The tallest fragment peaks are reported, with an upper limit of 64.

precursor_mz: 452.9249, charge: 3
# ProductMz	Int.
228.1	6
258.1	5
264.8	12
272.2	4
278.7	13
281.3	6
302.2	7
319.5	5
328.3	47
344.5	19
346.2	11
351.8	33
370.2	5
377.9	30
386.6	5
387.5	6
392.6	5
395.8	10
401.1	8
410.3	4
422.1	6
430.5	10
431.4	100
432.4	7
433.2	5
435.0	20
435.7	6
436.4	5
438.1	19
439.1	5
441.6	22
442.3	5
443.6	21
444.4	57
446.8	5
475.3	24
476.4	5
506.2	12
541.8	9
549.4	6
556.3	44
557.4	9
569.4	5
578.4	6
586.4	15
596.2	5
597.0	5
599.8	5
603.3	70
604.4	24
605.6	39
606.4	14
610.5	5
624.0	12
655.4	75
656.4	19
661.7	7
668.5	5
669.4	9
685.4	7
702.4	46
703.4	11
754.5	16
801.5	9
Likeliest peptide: (+57.02)-TGRAIVVQEAQK
How sure: weak
Neutral mass: 1355.753 Da
Assigned peaks:
258.1: y2-NH3
278.7: b5^2+
328.3: b6^2+
346.2: y3
351.8: y6^2+
377.9: b7^2+
475.3: y4
476.4: y4 iso1
506.2: b9^2+
541.8: b10^2+
556.3: b5
557.4: b5 iso1
603.3: y5
604.4: y5 iso1
655.4: b6
656.4: b6 iso1
685.4: y6-NH3
702.4: y6
703.4: y6 iso1
754.5: b7
801.5: y7

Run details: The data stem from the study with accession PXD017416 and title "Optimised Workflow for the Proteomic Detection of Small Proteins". Derived from Bacillus subtilis subsp. subtilis str. 168. The sample: strain: 168 trp+; material: cells; extract: Lys-C digest; method: LTQ Orbitrap Elite, CID. Fragmentation mode: CID. Fragment tolerance: 0.5 m/z.